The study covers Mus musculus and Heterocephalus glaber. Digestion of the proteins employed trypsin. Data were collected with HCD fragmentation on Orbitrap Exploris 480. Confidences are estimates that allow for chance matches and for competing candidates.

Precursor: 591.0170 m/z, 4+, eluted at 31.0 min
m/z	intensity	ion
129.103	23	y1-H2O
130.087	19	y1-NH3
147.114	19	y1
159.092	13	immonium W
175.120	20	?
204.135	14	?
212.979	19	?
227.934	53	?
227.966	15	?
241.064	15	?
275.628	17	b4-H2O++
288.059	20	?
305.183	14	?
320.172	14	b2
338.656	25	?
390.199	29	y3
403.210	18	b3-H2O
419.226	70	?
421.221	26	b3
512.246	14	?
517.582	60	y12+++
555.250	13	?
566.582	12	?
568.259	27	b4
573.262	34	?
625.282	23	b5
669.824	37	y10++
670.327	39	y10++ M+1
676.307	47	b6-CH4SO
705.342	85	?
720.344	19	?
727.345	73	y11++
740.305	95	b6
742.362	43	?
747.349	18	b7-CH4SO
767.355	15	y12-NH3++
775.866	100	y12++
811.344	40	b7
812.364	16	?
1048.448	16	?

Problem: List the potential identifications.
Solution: RYTM[+15.9949]GDAPDYDRSQWLNEK
Certainty: 0.90

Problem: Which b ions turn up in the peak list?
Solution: b2, b3, b4, b5, b6 and b7.